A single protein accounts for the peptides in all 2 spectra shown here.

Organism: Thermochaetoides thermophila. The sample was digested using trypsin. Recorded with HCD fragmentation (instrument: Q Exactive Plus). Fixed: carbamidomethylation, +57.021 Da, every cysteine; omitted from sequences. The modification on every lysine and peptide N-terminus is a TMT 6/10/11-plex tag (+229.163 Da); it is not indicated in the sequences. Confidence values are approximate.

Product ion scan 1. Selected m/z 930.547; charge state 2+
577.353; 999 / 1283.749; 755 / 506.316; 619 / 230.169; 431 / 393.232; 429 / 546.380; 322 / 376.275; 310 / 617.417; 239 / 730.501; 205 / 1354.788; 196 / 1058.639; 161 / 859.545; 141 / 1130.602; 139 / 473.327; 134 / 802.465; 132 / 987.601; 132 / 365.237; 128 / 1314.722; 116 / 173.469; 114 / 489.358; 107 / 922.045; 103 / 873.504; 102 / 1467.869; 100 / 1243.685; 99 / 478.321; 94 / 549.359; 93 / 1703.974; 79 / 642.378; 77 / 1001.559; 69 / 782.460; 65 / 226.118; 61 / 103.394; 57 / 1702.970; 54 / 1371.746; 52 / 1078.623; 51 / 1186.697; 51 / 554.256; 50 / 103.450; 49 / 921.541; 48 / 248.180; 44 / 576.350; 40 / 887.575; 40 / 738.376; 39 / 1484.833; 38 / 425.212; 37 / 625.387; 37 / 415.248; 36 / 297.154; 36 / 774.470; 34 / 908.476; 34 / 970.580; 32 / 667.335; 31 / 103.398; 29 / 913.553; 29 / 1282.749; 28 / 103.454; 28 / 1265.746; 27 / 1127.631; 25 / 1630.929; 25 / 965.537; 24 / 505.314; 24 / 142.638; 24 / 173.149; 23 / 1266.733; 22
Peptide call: YLAPQAQELAGLK (0.99)
Assignments: 226.118 = internal PQ, 230.169 = cleaved tag, 297.154 = internal APQ, 365.237 = a1, 376.275 = y1, 393.232 = b1, 425.212 = internal PQAQ, 478.321 = a2, 489.358 = y2, 506.316 = b2, 546.380 = y3, 549.359 = a3, 554.256 = internal PQAQE, 577.353 = b3, 617.417 = y4, 642.378 = y10²⁺, 667.335 = internal PQAQEL, 730.501 = y5, 774.470 = a5, 802.465 = b5, 859.545 = y6, 873.504 = b6, 921.541 = precursor-H2O²⁺, 922.045 = precursor-NH3²⁺, 970.580 = y7-NH3, 987.601 = y7, 1001.559 = b7, 1058.639 = y8, 1130.602 = b8, 1186.697 = y9, 1243.685 = b9, 1265.746 = y10-H2O, 1266.733 = y10-NH3, 1283.749 = y10, 1314.722 = b10, 1354.788 = y11, 1371.746 = b11, 1467.869 = y12, 1484.833 = b12

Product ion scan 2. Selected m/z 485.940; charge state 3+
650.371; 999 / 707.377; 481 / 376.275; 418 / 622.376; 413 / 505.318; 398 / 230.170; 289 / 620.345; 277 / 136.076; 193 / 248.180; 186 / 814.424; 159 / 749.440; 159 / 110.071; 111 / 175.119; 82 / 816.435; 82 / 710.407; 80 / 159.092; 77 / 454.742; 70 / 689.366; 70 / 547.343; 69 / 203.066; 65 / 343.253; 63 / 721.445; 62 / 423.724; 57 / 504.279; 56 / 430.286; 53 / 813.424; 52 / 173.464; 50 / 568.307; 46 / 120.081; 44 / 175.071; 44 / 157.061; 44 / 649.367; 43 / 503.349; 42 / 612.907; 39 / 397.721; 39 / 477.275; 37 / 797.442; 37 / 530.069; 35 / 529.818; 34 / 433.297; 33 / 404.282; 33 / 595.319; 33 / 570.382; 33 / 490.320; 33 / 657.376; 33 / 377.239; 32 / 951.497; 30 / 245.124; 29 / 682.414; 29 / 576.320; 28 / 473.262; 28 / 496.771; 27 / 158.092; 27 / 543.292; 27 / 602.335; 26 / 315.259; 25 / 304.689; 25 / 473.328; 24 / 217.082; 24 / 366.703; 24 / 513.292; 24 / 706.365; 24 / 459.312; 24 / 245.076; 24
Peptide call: LSGYVSDEK (0.99)
Assignments: 136.076 = Imm-Y, 175.071 = internal SD-CO, 203.066 = internal SD, 217.082 = internal DE-CO, 230.170 = cleaved tag, 245.076 = internal DE, 315.259 = a1, 343.253 = b1, 376.275 = y1, 430.286 = b2, 459.312 = a3, 505.318 = y2, 602.335 = y3-H2O, 620.345 = y3, 622.376 = a4, 650.371 = b4, 689.366 = y4-H2O, 707.377 = y4, 721.445 = a5, 749.440 = b5, 951.497 = b7

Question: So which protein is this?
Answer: Lon protease homolog, mitochondrial (PIM1, G0S8D7, Chaetomium thermophilum).

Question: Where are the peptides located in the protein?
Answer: LSGYVSDEK (741-749), YLAPQAQELAGLK (756-768).

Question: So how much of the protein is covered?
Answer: They account for 22 of the protein's 1143 residues (2%).